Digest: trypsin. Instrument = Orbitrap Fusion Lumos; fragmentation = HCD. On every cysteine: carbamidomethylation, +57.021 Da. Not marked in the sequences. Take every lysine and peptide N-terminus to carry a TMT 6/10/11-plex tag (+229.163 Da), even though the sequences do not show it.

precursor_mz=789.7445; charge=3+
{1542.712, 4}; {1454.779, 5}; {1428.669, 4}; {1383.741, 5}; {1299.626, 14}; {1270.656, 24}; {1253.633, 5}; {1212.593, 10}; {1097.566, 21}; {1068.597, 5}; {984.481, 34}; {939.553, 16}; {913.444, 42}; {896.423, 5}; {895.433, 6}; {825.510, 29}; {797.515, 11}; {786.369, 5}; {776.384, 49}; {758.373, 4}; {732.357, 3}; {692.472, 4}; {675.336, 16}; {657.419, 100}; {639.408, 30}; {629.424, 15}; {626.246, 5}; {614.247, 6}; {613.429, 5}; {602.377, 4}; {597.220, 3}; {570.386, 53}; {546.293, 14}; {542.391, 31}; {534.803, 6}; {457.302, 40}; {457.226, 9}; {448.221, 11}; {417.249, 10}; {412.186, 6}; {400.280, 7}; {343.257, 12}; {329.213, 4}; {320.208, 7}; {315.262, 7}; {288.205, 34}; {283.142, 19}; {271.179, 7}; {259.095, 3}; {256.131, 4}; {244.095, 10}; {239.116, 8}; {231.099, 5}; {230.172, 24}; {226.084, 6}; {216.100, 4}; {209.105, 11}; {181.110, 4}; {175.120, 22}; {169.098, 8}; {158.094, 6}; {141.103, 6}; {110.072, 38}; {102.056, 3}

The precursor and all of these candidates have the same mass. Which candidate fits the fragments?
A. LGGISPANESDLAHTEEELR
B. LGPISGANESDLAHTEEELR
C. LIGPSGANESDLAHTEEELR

A (LGGISPANESDLAHTEEELR). b and y ions matched in the spectrum: 25 for A, 22 for B and 21 for C.

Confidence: 99%
Explained peaks:
175.12,y1 +R
288.21,y2 +L
417.25,y3 +E
546.29,y4 +E
675.34,y5 +E
776.38,y6 +T
913.44,y7 +H
457.23,y7²⁺
984.48,y8 +A
1097.57,y9 +L
1212.59,y10 +D
1299.63,y11 +S
1428.67,y12 +E
1542.71,y13 +N
343.26,b1 +L
400.28,b2 +G
457.30,b3 +G
570.39,b4 +I
657.42,b5 +S
825.51,b7 +PA
939.55,b8 +N
1068.60,b9 +E
1270.66,b11 +SD
1383.74,b12 +L
1454.78,b13 +A
158.09,y1-NH3
271.18,y2-NH3
758.37,y6-H2O
895.43,y7-H2O
896.42,y7-NH3
448.22,y7-H2O²⁺
639.41,b5-H2O
1253.63,b11-NH3
315.26,a1
542.39,a4
629.42,a5
797.52,a7
141.10,internal PA-CO
169.10,internal PA
181.11,internal AH-CO
209.11,internal AH
216.10,internal NE-CO
226.08,internal NE-H2O
231.10,internal TE
239.12,internal HT
244.10,internal NE
256.13,internal SPA
259.10,internal EE
283.14,internal PAN
412.19,internal PANE
614.25,internal PANESD
102.06,immonium E
110.07,immonium H
230.17,intact tag